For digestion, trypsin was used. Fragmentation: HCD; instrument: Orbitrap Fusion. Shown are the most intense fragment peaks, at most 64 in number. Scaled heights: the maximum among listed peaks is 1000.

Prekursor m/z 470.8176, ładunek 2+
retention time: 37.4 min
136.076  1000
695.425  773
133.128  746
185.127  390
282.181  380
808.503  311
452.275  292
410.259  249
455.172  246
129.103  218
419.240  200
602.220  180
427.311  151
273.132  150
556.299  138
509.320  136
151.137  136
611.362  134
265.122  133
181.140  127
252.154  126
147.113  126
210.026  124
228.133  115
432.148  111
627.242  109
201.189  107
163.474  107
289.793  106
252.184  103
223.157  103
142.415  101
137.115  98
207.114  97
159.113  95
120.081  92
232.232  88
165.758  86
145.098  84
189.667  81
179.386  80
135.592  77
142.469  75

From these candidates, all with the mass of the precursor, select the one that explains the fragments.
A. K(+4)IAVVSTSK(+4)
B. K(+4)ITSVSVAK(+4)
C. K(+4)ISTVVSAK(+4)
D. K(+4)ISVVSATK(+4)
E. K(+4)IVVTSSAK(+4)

D, which is K(+4)ISVVSATK(+4). Matching the b and y ions to the spectrum gives 3 for A, 3 for B, 3 for C, 5 for D and 3 for E.

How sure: 99%
Marked peaks: 133.13 -> y1-H2O; 151.14 -> y1; 252.18 -> y2; 509.32 -> y5; 695.43 -> y7; 808.50 -> y8